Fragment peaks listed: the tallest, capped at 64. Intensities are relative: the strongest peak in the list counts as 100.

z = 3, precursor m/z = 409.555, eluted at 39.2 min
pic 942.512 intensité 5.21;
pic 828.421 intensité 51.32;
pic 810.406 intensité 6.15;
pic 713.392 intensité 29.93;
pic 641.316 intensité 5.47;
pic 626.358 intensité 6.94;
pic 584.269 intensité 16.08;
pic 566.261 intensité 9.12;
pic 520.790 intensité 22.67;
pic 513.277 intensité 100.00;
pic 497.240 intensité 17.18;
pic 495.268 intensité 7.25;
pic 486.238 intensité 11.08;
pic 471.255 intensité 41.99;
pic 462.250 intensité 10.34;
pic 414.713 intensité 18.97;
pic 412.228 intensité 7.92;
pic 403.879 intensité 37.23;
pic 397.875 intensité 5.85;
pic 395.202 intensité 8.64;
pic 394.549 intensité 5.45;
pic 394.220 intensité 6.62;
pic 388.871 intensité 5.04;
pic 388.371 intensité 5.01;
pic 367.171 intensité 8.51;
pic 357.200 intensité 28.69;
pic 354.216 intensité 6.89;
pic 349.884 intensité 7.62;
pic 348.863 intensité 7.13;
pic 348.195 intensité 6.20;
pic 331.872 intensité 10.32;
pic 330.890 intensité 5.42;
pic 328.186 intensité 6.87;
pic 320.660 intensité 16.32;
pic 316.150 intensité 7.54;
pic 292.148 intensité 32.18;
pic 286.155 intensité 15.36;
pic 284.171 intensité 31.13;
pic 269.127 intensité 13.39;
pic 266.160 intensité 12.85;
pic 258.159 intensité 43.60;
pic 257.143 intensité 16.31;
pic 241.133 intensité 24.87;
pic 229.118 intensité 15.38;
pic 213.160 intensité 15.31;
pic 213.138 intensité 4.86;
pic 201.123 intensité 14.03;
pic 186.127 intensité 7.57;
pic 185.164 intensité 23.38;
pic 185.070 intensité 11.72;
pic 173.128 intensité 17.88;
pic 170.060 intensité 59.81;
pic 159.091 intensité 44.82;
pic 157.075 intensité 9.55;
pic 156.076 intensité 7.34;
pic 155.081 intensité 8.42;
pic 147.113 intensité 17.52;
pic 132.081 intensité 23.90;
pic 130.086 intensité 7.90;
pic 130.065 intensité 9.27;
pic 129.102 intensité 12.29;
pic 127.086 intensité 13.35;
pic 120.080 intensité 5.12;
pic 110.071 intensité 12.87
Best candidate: WVLDSITQHK (confident, 99%)
Mods: none; Monoisotopic mass: 1225.6455 Da; Matched intensity: 66%; Bond coverage: 9 of 9; Precursor neutral mass: 1225.643 Da; Order not shown by the fragments: none
Assignments: 147.113 (y1); 284.171 (y2); 412.228 (y3); 513.277 (y4); 257.143 (y4++); 626.358 (y5); 713.392 (y6); 357.200 (y6++); 828.421 (y7); 414.713 (y7++); 471.255 (y8++); 520.790 (y9++); 286.155 (b2); 129.102 (y1-H2O); 130.086 (y1-NH3); 266.160 (y2-H2O); 394.220 (y3-H2O); 395.202 (y3-NH3); 495.268 (y4-H2O); 348.195 (y6-H2O++); 810.406 (y7-H2O); 462.250 (y8-H2O++); 258.159 (a2); 403.879 (p-NH3+++); 173.128 (internal SI-CO); 185.164 (internal VL-CO); 201.123 (internal SI); 213.160 (internal VL); 229.118 (internal LD); 316.150 (internal LDS); 328.186 (internal VLD); 367.171 (internal TQH); 110.071 (immonium H); 159.091 (immonium W)

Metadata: Fragmented by HCD. Source: synthetic peptides.